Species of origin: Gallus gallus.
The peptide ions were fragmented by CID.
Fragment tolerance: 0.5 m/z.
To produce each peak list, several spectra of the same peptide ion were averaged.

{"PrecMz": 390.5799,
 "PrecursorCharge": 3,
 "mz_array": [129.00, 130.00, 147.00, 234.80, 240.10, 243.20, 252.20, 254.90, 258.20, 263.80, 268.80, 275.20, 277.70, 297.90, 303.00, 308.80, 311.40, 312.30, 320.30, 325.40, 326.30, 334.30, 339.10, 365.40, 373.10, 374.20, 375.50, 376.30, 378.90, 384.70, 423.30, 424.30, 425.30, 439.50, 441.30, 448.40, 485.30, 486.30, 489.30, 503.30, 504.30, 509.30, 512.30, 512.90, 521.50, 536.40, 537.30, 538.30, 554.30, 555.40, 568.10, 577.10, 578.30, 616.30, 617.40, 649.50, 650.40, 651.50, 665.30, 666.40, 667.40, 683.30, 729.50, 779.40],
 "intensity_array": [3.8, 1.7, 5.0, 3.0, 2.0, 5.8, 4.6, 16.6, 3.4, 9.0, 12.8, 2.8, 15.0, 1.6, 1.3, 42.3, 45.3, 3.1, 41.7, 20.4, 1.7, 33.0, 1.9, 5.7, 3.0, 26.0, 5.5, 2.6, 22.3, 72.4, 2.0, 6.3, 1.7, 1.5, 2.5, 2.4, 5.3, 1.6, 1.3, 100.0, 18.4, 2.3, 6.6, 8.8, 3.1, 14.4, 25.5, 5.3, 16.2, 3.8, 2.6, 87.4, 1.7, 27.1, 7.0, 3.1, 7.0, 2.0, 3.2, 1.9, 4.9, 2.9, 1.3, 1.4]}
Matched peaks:
m/z 147.00: y1+
m/z 268.80: b5-H2O++
m/z 275.20: y2+
m/z 277.70: b5++
m/z 308.80: y5++
m/z 325.40: b6-H2O++
m/z 334.30: b6++
m/z 365.40: y6++
m/z 374.20: y3+
m/z 384.70: prec-H2O+++
m/z 423.30: b4-H2O+
m/z 424.30: b4-NH3+
m/z 425.30: b4-NH3+ isotope
m/z 441.30: b4+
m/z 485.30: y4-H2O+
m/z 486.30: y4-H2O+ isotope
m/z 503.30: y4+
m/z 504.30: y4+ isotope
m/z 521.50: y9++
m/z 536.40: b5-H2O+
m/z 537.30: b5-NH3+
m/z 538.30: b5-NH3+ isotope
m/z 554.30: b5+
m/z 555.40: b5+ isotope
m/z 616.30: y5+
m/z 617.40: y5+ isotope
m/z 667.40: b6+
Proposed peptide: QKLALIEVQK, 0.99
Mods: none | Calculated mass: 1168.7180 Da | Cleavages seen: 7 of 9 | Protein's organism: Gallus gallus